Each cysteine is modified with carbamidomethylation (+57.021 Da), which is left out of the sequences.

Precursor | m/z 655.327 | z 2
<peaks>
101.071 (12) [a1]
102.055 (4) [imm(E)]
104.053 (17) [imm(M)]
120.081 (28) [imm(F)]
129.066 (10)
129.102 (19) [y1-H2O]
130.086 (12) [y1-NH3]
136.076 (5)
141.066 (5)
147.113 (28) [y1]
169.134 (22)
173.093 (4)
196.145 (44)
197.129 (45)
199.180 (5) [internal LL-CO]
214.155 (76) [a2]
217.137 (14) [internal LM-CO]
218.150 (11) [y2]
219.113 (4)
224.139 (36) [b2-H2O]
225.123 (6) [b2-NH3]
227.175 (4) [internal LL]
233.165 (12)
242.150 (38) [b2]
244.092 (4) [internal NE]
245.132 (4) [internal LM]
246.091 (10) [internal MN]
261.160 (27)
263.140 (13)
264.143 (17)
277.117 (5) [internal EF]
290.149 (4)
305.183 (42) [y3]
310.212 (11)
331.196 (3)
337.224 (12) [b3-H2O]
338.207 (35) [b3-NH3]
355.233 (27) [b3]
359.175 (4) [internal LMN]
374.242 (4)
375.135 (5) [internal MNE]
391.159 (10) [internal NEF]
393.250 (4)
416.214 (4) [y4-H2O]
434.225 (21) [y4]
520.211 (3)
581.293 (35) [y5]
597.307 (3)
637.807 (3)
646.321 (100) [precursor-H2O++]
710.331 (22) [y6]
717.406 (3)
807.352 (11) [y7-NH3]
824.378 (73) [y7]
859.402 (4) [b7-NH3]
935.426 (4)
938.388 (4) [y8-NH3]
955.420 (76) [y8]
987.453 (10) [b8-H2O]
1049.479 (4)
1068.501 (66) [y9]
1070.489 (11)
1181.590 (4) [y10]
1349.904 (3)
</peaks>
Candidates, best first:
1. QLLMNEFESAK	99%
Formula: C57H92N14O19S
Intensity explained: 77%
Protein match: Peptidyl-prolyl cis-trans isomerase FKBP5 (FKBP5, Q13451)
Stretches of unproven order: none

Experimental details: Biological source: Homo sapiens. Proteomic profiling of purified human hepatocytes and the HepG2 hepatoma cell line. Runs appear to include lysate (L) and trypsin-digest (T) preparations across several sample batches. MS/MS fragmentation: HCD.